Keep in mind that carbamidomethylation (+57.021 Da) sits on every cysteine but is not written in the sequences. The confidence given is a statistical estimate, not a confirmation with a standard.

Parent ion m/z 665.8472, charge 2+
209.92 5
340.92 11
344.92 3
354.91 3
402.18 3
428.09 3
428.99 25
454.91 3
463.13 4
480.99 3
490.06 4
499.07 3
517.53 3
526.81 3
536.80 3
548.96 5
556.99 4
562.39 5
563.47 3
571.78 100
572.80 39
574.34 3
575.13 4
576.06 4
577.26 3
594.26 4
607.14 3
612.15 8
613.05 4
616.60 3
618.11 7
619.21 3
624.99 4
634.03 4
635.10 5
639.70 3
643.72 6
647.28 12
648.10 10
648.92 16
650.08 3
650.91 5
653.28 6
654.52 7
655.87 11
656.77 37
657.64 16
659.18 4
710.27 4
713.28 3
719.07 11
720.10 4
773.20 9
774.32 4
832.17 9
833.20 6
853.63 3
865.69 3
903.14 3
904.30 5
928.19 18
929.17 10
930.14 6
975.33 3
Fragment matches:
| m/z | ion |
|---|---|
| 490.06 | y4 |
| 618.11 | y5 |
| 719.07 | y6 |
| 832.17 | y7 |
| 571.78 | y11²⁺ |
| 428.09 | b5 |
| 499.07 | b6 |
| 612.15 | b7 |
| 713.28 | b8 |
| 480.99 | b6-H2O |
| 594.26 | b7-H2O |
| 928.19 | a10 |
| 656.77 | parent-H2O²⁺ |
| 613.05 | b7 isotope |
| 619.21 | y5 isotope |
| 720.10 | y6 isotope |
| 833.20 | y7 isotope |
Candidate peptides:
* STPAAALTQDDLK (0.95)
Mods: none
Molecular formula: C56H95N15O22
Intensity explained: 43%
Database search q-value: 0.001
Order not fixed by the main ion series: S1-T2, P3-A5, D10-K13

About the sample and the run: enzyme=trypsin. Tandem mass spectra were obtained by CID. Fragments were measured at unit resolution, so match them within 0.5 m/z.